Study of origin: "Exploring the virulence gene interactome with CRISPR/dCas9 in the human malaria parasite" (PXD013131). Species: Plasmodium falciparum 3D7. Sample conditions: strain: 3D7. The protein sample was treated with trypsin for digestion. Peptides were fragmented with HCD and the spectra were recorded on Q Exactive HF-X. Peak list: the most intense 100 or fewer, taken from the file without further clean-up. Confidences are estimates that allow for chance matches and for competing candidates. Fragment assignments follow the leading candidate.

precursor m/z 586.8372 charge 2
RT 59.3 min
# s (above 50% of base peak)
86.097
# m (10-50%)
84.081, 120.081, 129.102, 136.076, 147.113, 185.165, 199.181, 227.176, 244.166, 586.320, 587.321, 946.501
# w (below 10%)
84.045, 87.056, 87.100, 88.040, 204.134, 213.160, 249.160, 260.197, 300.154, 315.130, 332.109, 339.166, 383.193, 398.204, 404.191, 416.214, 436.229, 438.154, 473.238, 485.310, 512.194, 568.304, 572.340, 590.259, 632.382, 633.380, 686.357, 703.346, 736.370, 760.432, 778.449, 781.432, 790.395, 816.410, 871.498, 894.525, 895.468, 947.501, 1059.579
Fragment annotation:
  147.11 y1
  244.17 y2
  485.31 y5
  632.38 y6
  760.43 y7
  946.50 y9
  1059.58 y10
  227.18 b2
  129.10 y1-18
  199.18 a2
  300.15 internal-LGE
  315.13 internal-GEQ
  404.19 internal-QFGA
  84.05 imm(E-18)
  84.08 imm(K-17)
  86.10 imm(L/I)
  120.08 imm(F)
  87.10 imm(L/I) isotope
  633.38 y6 isotope
  947.50 y9 isotope
Sequence: LLGEQFGAIPK, 99%
Calculated monoisotopic mass: 1171.6601 Da | Intensity explained: 61% | Bonds covered: 7 of 10 | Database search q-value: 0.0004 | Protein: Periodic tryptophan protein 2, putative (PF3D7_0802300, Q8IAM3) | Organism: Plasmodium falciparum | Precursor neutral mass: 1171.660 Da